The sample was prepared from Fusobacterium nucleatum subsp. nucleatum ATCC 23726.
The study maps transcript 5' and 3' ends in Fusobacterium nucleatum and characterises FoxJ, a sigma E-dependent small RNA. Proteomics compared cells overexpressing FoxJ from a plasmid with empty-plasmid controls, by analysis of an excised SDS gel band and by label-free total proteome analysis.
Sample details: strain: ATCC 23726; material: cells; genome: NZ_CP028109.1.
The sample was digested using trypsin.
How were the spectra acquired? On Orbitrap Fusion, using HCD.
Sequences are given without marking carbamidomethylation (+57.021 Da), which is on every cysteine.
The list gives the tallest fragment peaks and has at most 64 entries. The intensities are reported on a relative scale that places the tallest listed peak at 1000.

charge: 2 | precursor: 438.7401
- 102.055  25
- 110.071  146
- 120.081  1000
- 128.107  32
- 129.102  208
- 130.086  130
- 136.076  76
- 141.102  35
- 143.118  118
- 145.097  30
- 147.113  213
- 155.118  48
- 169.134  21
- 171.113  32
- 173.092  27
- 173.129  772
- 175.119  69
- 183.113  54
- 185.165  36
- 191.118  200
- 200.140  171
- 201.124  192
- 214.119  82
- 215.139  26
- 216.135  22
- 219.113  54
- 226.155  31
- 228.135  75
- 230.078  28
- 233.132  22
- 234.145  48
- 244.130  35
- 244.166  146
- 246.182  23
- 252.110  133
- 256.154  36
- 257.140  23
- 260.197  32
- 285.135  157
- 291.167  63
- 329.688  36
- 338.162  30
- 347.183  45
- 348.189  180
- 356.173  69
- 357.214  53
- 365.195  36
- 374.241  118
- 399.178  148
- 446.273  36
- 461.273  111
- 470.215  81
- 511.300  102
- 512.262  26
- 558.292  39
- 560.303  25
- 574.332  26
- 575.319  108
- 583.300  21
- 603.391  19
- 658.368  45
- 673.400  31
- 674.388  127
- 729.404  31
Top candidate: FAFHNIK (prob. 99%)
Chemical formula: C43H61N11O9 | Monoisotopic mass: 875.4654 Da | Cleavages seen: 6 of 6 | Protein match: ATP synthase, subunit C (ntpC, D5RFM9) | Position in protein: 92-98 | Protein's organism: Fusobacterium nucleatum | Observed mass: 875.466 Da
Ions assigned: 110.071 -> immonium H, 120.081 -> immonium F, 129.102 -> y1-H2O, 130.086 -> y1-NH3, 147.113 -> y1, 191.118 -> a2, 219.113 -> b2, 256.154 -> y4 2+, 260.197 -> y2, 329.688 -> y5 2+, 356.173 -> int. AFH, 357.214 -> y3-NH3, 365.195 -> int. HNI, 374.241 -> y3, 399.178 -> int. FHN, 470.215 -> int. AFHN, 511.300 -> y4, 512.262 -> int. FHNI, 658.368 -> y5, 729.404 -> y6